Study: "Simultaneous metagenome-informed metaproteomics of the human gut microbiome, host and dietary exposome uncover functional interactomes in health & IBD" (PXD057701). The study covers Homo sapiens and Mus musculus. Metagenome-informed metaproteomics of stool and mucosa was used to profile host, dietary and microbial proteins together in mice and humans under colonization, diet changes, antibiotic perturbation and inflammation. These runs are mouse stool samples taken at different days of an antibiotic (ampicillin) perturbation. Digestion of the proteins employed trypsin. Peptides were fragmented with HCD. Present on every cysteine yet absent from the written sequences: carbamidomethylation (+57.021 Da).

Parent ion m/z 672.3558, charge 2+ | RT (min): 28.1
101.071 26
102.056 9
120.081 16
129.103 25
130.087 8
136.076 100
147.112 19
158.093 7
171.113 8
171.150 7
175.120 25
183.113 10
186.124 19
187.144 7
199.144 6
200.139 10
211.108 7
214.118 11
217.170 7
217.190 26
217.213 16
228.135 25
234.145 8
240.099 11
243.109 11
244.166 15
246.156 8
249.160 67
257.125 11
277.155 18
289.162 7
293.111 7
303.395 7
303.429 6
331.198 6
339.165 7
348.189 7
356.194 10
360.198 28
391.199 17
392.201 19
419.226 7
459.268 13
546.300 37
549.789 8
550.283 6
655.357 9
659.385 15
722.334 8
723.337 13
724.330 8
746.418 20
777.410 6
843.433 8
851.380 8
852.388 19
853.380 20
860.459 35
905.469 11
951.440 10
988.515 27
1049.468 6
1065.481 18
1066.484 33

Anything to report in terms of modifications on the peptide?
Modifications to report: none.

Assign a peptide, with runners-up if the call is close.
INQQNSLSVANR (99%)

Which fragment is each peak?
101.071: immonium Q, 158.093: y1-NH3, 175.120: y1, 200.139: a2, 211.108: b2-NH3, 228.135: b2, 289.162: y2, 339.165: b3-NH3, 356.194: b3, 360.198: y3, 459.268: y4, 546.300: y5, 549.789: y10-H2O^2, 550.283: y10-NH3^2, 659.385: y6, 746.418: y7, 843.433: y8-NH3, 860.459: y8, 988.515: y9

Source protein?
Serpin B11 (Serpinb11, Q9CQV3, Mus musculus), residues 94 to 105.

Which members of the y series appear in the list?
y1, y2, y3, y4, y5, y6, y7, y8 and y9.